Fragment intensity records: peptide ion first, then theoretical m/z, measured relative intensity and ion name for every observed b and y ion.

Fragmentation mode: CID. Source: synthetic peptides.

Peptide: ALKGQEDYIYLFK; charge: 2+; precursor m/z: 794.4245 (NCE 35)
(294.181, 7) = y2;
(313.223, 2) = b3;
(314.177, 1) = b6(2+);
(370.245, 4) = b4;
(407.265, 7) = y3;
(453.222, 1) = b8(2+);
(481.255, 1) = y7(2+);
(498.303, 6) = b5;
(509.764, 1) = b9(2+);
(570.329, 15) = y4;
(591.295, 2) = b10(2+);
(627.346, 9) = b6;
(638.316, 1) = y10(2+);
(647.838, 1) = b11(2+);
(683.413, 5) = y5;
(702.364, 100) = y11(2+);
(721.372, 1) = b12(2+);
(742.373, 11) = b7;
(758.906, 10) = y12(2+);
(846.476, 15) = y6;
(905.436, 3) = b8;
(961.503, 12) = y7;
(1018.520, 12) = b9;
(1090.546, 17) = y8;
(1181.584, 9) = b10;
(1218.604, 8) = y9;
(1275.626, 69) = y10;
(1294.668, 13) = b11;
(1403.721, 6) = y11;
(1441.736, 7) = b12

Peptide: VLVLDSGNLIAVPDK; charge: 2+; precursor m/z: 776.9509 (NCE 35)
(262.140, 4) = y2;
(312.228, 4) = b3;
(359.193, 89) = y3;
(425.312, 2) = b4;
(458.261, 21) = y4;
(507.285, 1) = y10(2+);
(529.298, 21) = y5;
(540.339, 3) = b5;
(564.798, 1) = y11(2+);
(621.340, 1) = y12(2+);
(627.371, 2) = b6;
(642.382, 9) = y6;
(670.875, 7) = y13(2+);
(684.393, 1) = b7;
(755.466, 2) = y7;
(798.436, 1) = b8;
(869.509, 2) = y8;
(911.520, 6) = b9;
(926.531, 7) = y9;
(1013.563, 10) = y10;
(1024.604, 17) = b10;
(1095.641, 25) = b11;
(1128.589, 15) = y11;
(1194.709, 100) = b12;
(1241.674, 10) = y12;
(1291.762, 1) = b13;
(1340.742, 4) = y13;
(1406.789, 1) = b14;
(1453.826, 1) = y14

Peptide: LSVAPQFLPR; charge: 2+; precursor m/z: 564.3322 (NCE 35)
(175.119, 1) = y1;
(201.123, 3) = b2;
(272.172, 12) = y2;
(300.192, 8) = b3;
(330.695, 1) = y5(2+);
(371.229, 23) = b4;
(379.221, 27) = y6(2+);
(385.256, 6) = y3;
(414.740, 9) = y7(2+);
(464.274, 14) = y8(2+);
(468.282, 1) = b5;
(507.790, 3) = y9(2+);
(532.324, 4) = y4;
(596.340, 1) = b6;
(660.383, 2) = y5;
(743.409, 2) = b7;
(757.436, 100) = y6;
(828.473, 28) = y7;
(856.493, 6) = b8;
(927.541, 11) = y8;
(953.545, 1) = b9;
(1014.573, 2) = y9